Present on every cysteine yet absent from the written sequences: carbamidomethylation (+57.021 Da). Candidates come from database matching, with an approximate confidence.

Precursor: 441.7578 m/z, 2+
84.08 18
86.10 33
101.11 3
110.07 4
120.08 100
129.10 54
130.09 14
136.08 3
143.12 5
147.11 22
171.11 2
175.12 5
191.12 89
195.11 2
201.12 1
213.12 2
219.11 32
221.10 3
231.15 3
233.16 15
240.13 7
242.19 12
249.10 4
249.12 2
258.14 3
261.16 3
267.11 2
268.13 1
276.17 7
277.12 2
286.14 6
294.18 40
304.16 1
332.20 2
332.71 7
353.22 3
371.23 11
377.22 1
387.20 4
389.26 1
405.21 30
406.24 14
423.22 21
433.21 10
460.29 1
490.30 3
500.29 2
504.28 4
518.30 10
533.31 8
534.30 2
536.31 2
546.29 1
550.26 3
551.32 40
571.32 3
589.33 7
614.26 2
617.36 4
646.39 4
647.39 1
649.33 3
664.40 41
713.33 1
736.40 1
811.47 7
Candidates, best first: {"AFIKEFK": "99%"}
Molecular formula: C44H67N9O10
Theoretical neutral mass: 881.5011 Da
Mass error: -0.0 ppm
Share of listed intensity explained: 89%
Protein: Large-conductance mechanosensitive channel (mscL, A0A2G9IEI2)
Position in protein: 2-8
Precursor neutral mass: 881.501 Da
Explained peaks: 84.08: immonium K-NH3 | 86.10: immonium L/I | 101.11: immonium K | 120.08: immonium F | 129.10: y1-H2O+ | 130.09: y1-NH3+ | 147.11: y1+ | 191.12: a2+ | 219.11: b2+ | 233.16: internal FI-CO | 240.13: internal KE-H2O | 242.19: internal IK | 249.12: internal EF-CO | 258.14: internal KE | 261.16: internal FI | 276.17: y2-H2O+ | 277.12: internal EF | 294.18: y2+ | 332.20: b3+ | 332.71: y5++ | 353.22: internal IKE-H2O | 371.23: internal IKE | 389.26: internal FIK | 405.21: y3-H2O+ | 406.24: y6++ | 423.22: y3+ | 460.29: b4+ | 518.30: internal FIKE | 533.31: y4-H2O+ | 534.30: y4-NH3+ | 551.32: y4+ | 571.32: b5-H2O+ | 589.33: b5+ | 646.39: y5-H2O+ | 664.40: y5+ | 736.40: b6+ | 811.47: y6+

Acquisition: Species of origin: Prevotella intermedia ATCC 25611 = DSM 20706. Conditions of this sample: strain: ATCC 25611; medium: brain-heart infusion and tryptic soy broth with hemin, vitamin K and cysteine; time: 24 h growth. Enzymatic digestion was performed using trypsin. Instrument: Orbitrap Fusion Lumos.